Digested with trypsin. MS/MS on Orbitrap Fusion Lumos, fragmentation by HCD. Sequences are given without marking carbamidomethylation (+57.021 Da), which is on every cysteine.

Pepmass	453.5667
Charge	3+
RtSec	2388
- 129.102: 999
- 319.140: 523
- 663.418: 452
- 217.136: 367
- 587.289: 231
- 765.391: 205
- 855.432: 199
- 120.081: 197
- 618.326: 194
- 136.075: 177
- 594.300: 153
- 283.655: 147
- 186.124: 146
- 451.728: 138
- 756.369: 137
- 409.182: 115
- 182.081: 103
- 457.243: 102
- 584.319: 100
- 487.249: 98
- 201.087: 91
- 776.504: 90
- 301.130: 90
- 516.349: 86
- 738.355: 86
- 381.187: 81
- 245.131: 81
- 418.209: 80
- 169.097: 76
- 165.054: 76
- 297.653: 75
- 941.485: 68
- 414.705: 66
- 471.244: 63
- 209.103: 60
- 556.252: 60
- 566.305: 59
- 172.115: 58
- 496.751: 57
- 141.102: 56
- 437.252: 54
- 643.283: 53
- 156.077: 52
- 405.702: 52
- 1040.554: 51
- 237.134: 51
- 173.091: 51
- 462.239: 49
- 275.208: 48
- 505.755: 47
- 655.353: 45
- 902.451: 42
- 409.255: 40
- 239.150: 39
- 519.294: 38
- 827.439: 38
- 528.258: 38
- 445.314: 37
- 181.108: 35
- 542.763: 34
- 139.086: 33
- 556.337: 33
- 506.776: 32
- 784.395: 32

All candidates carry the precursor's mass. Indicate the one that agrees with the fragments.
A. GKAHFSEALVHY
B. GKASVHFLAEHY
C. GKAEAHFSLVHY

C. Series b and y, matched ions: 9 for A, 5 for B and 17 for C.

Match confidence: very high, 99%
Peak labels: 182.081 is y1, 319.140 is y2, 418.209 is y3, 618.326 is y5, 765.391 is y6, 902.451 is y7, 451.728 is y7++, 487.249 is y8++, 587.289 is y10++, 186.124 is b2, 457.243 is b5, 594.300 is b6, 297.653 is b6++, 414.705 is b8++, 941.485 is b9, 471.244 is b9++, 1040.554 is b10, 301.130 is y2-H2O, 542.763 is y9-H2O++, 169.097 is b2-NH3, 239.150 is b3-H2O, 120.081 is b3-H2O++, 405.702 is b8-H2O++, 462.239 is b9-H2O++, 566.305 is a6, 173.091 is int. AE-CO, 181.108 is int. AH-CO, 201.087 is int. AE, 209.103 is int. AH, 237.134 is int. VH, 409.182 is int. AEAH, 437.252 is int. SLVH, 136.075 is immonium Y